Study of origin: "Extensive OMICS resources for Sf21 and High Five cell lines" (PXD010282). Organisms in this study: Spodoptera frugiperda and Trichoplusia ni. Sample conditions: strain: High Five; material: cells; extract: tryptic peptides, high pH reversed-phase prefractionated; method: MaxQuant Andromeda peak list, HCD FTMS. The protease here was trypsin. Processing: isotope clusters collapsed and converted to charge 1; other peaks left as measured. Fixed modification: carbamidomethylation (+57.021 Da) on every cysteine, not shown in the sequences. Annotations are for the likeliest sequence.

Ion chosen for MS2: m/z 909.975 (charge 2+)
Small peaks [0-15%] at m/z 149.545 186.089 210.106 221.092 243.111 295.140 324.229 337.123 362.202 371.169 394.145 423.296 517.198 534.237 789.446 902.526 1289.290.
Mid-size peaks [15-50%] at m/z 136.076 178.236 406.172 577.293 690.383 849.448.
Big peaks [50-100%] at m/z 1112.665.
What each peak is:
- 362.202: y3
- 577.293: y5
- 690.383: y6
- 789.446: y7
- 902.526: y8
- 1112.665: y10
- 337.123: b2
- 394.145: b3
- 221.092: int. YG
- 243.111: int. QN
- 324.229: int. PIL
- 371.169: int. GGQQ
- 406.172: int. YGGQ
- 423.296: int. PILV
- 136.076: Y immonium
Best match: (ac)-MYGGQQPILVLSQNTK
Assignment confidence: 99%
Backbone bonds with an ion: 8 of 15
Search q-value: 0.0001
Species: Trichoplusia ni
Neutral mass: 1817.935 Da
Order not shown by the fragments: M1-Y2, G4-Q6, P7-I8, S12-Q13, N14-K16